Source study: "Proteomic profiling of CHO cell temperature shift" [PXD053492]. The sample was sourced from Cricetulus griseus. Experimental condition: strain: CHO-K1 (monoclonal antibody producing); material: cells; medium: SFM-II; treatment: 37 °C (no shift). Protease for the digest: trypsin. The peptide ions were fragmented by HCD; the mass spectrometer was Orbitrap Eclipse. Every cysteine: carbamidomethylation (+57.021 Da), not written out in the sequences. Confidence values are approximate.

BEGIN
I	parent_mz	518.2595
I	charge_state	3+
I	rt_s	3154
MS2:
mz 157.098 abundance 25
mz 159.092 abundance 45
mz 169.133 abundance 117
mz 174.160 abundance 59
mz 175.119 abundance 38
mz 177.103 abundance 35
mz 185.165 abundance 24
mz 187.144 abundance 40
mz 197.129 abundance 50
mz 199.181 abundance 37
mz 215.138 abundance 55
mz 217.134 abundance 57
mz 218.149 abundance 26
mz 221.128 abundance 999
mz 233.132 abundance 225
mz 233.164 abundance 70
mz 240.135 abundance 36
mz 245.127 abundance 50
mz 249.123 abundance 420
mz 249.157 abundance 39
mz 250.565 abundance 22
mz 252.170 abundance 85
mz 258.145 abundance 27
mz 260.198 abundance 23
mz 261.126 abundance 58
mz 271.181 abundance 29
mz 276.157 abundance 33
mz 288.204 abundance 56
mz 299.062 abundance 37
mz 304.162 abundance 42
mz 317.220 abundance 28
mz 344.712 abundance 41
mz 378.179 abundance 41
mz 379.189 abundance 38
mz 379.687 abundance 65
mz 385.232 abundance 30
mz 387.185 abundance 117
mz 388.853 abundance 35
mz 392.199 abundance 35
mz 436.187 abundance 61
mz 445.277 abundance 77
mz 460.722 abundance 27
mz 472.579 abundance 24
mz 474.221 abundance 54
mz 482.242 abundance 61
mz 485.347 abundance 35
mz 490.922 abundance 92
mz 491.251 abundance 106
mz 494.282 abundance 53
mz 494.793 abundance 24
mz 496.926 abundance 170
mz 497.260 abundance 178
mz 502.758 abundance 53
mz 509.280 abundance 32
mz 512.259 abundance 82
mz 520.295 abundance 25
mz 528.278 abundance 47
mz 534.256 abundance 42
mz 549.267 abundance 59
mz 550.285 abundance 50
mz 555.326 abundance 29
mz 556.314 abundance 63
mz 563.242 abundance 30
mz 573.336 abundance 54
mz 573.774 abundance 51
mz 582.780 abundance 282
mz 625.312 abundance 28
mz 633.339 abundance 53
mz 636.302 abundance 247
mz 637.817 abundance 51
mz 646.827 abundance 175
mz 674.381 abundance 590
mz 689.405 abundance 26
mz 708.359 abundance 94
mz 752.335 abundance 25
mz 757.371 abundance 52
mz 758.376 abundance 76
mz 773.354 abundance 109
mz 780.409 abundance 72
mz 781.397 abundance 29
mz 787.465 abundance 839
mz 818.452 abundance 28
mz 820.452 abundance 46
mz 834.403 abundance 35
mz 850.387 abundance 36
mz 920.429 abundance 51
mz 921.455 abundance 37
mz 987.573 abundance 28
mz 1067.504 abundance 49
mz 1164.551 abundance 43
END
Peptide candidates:
- M[Oxidation]IKPFFHSLCEK [firm, 99%]
Error: -0.7 ppm
Bonds covered: 9 of 11
Order not fixed by the main ion series: M1-I2, E11-K12
Peak labels: y9^2+ = 582.780, y5 = 636.302, a2 = 233.132, precursor-CH4SO^3+ iso1 = 497.260, y10^2+ = 646.827, precursor-CH4SO^3+ = 496.926, y6^2+ = 387.185, y6 = 773.354, precursor-H2O^3+ = 512.259, b6 = 780.409, y3 = 436.187, y4 = 549.267, b2 = 261.126, b5 = 633.339, b8^2+ = 502.758, y9-H2O^2+ = 573.774, y10-H2O^2+ = 637.817, y7 = 920.429, b9-H2O^2+ = 550.285, b2-CH4SO = 197.129, y8 = 1067.504, y9 = 1164.551, y8^2+ = 534.256, y6-H2O^2+ = 378.179, y9^3+ = 388.853, internal PFF = 392.199, y2 = 276.157, y2-H2O = 258.145, y7^2+ = 460.722, internal KPFF = 520.295
Probably mixed in: TFITQQGIK (2+), giving b2 = 249.123, y2 = 260.198, y3 = 317.220, y4 = 445.277, y5 = 573.336, y6 = 674.381, y7 = 787.465